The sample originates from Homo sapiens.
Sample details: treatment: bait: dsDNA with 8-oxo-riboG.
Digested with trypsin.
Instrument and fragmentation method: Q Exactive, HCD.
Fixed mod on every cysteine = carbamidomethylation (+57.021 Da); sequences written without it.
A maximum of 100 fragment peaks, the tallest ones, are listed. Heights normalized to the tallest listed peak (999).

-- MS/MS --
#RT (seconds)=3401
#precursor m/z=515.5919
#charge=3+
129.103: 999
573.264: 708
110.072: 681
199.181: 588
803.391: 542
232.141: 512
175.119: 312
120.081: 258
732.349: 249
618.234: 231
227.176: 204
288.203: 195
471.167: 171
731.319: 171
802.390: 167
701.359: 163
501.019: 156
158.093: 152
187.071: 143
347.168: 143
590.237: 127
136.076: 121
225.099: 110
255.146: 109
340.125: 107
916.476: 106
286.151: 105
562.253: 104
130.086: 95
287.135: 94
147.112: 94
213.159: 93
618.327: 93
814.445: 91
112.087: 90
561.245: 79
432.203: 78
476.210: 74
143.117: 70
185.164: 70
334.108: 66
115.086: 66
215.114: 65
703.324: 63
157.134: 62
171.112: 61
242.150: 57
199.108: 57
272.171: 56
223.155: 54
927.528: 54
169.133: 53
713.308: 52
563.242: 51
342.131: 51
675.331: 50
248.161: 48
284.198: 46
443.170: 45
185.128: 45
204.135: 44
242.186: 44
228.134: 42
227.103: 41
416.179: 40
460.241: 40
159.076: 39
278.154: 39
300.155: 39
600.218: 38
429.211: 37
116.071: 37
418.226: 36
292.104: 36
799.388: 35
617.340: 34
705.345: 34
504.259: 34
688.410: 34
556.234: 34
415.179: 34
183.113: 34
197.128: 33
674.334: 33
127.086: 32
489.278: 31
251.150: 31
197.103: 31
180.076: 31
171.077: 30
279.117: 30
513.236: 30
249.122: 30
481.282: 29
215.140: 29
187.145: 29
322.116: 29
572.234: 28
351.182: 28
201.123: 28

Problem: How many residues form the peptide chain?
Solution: Its length is 13 residues.

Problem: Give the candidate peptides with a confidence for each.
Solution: HSDMFLLKPEDGR, probability 0.99

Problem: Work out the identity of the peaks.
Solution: 110.072 immonium H, 112.087 immonium R-17, 120.081 immonium F, 158.093 y1-17, 175.119 y1, 197.103 a2, 215.114 y2-17, 225.099 b2, 232.141 y2, 287.135 y5(2+), 322.116 b3-18, 334.108 internal SDM, 340.125 b3, 342.131 internal PED, 347.168 y3, 351.182 y6(2+), 443.170 a4, 471.167 b4, 476.210 y4, 556.234 y5-17, 573.264 y5, 590.237 a5, 600.218 b5-18, 618.234 b5, 701.359 y6, 703.324 a6, 713.308 b6-18, 731.319 b6, 814.445 y7, 927.528 y8